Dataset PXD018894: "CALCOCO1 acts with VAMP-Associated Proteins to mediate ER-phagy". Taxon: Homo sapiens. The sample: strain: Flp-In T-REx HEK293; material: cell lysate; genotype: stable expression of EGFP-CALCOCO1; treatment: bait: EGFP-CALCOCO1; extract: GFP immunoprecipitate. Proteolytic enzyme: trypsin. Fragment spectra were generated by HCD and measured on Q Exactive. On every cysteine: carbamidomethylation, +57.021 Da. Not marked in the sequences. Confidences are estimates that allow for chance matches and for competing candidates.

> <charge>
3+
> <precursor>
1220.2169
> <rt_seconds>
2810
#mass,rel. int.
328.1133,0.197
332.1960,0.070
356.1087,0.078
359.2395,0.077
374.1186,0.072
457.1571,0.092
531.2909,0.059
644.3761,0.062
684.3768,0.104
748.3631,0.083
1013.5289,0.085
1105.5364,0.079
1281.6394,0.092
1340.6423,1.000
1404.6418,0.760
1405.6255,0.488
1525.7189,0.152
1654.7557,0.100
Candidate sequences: {"AFLQAILEHEEQDEEEDEVPDDETVNQM(ox)IAR": "tentative"}
Measured neutral mass: 3657.629 Da
Annotated peaks: 1340.64 is y12-CH4SO | 1404.64 is y12 | 328.11 is PDD internal | 684.38 is y6-CH4SO | 457.16 is PDDE internal | 1281.64 is b11 | 1013.53 is y9-CH4SO | 356.11 is DEE-H2O internal | 359.24 is y3 | 374.12 is DEE internal | 332.20 is b3 | 644.38 is b6 | 531.29 is b5